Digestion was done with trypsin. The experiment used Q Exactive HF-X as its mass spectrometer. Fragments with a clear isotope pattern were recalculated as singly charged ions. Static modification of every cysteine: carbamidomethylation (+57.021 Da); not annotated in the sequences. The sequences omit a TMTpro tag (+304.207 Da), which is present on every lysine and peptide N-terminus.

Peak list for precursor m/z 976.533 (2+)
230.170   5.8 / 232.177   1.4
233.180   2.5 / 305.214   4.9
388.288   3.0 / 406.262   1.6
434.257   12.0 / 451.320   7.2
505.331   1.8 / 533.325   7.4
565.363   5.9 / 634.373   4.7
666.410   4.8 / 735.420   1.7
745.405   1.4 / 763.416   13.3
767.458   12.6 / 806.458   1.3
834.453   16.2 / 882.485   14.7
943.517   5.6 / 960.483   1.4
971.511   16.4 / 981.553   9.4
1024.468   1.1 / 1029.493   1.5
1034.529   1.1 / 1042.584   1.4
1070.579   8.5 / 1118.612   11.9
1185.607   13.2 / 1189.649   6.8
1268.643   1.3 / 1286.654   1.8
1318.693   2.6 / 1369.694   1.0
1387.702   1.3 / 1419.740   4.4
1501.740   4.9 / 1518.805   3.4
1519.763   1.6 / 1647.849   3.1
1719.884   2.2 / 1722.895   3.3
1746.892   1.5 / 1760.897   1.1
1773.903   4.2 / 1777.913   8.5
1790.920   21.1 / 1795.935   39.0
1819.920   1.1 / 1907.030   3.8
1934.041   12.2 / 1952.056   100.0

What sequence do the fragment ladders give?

The precursor sits at m/z 976.533 with charge 2+, so the neutral mass is 1951.051 Da.

In the y series, reading runs from the C-terminus and begins at water plus a proton (19.018):
y1 451.320: +432.302 = K(+304.21)
y2 565.363: +114.043 = N
y3 666.410: +101.047 = T
y4 767.458: +101.048 = T
y5 882.485: +115.027 = D
y6 981.553: +99.068 = V
y7 1118.612: +137.059 = H
y8 1189.649: +71.037 = A
y9 1318.693: +129.044 = E
y10 1419.740: +101.047 = T
y11 1518.805: +99.065 = V
Last y ion to whole peptide (MH+): 433.25 = E with the terminal +304.21

b series (read from the N-terminus; start 1.007, a proton):
b1 434.257: +433.250 = E with the terminal +304.21
b2 533.325: +99.068 = V
b3 634.373: +101.048 = T
b4 763.416: +129.043 = E
b5 834.453: +71.037 = A
b6 971.511: +137.058 = H
b7 1070.579: +99.068 = V
b8 1185.607: +115.028 = D
b9 1286.654: +101.047 = T
b10 1387.702: +101.048 = T
b11 1501.740: +114.038 = N
MH+ - H2O - last b ion: 432.31 = K(+304.21)

Matched to EVTEAHVDTTNK, 1951.051 Da calc.

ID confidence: 0.99
Peak assignments: 451.32 = y1+, 565.36 = y2+, 666.41 = y3+, 767.46 = y4+, 882.49 = y5+, 981.55 = y6+, 1118.61 = y7+, 1189.65 = y8+, 1318.69 = y9+, 1419.74 = y10+, 1518.81 = y11+, 434.26 = b1+, 533.33 = b2+, 634.37 = b3+, 763.42 = b4+, 834.45 = b5+, 971.51 = b6+, 1070.58 = b7+, 1185.61 = b8+, 1286.65 = b9+, 1387.70 = b10+, 1501.74 = b11+, 745.41 = b4-H2O+, 1268.64 = b9-H2O+, 1369.69 = b10-H2O+, 406.26 = a1+, 505.33 = a2+, 735.42 = a4+, 806.46 = a5+, 943.52 = a6+, 1042.58 = a7+, 1952.06 = prec+, 305.21 = tag ion